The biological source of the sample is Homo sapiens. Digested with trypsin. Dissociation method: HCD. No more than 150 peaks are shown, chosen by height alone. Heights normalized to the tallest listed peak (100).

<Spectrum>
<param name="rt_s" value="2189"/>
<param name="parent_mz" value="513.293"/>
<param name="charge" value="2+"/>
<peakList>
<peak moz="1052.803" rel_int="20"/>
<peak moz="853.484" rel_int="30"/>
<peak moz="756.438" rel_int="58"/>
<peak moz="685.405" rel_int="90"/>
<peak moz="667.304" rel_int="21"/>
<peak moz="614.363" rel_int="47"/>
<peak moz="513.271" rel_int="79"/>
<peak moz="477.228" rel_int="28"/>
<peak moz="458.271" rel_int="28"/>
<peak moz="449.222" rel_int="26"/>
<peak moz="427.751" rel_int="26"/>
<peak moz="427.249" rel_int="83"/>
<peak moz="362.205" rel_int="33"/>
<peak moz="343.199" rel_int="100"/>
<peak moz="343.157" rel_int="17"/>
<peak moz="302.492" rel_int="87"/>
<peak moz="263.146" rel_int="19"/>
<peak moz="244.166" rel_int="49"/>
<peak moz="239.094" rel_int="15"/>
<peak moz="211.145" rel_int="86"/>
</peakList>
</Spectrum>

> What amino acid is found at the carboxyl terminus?
R = arginine.

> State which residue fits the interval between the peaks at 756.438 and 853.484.
The match is proline (P): gap 97.046, residue mass 97.053.

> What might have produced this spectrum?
{"TAPAAGVVPSR": 0.99}

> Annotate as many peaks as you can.
y7 2+ = 343.199 | y9 2+ = 427.249 | y9 2+ M+1 = 427.751 | y4 = 458.271 | y6 = 614.363 | y7 = 685.405 | y8 = 756.438 | y9 = 853.484

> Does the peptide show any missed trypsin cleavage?
The peptide contains none.

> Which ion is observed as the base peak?
m/z 343.199, ion y7 2+, the last 7 residues (AGVVPSR), charge 2+.

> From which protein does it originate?
Microtubule-associated protein 4 (MAP4, P27816), residues 878 to 888.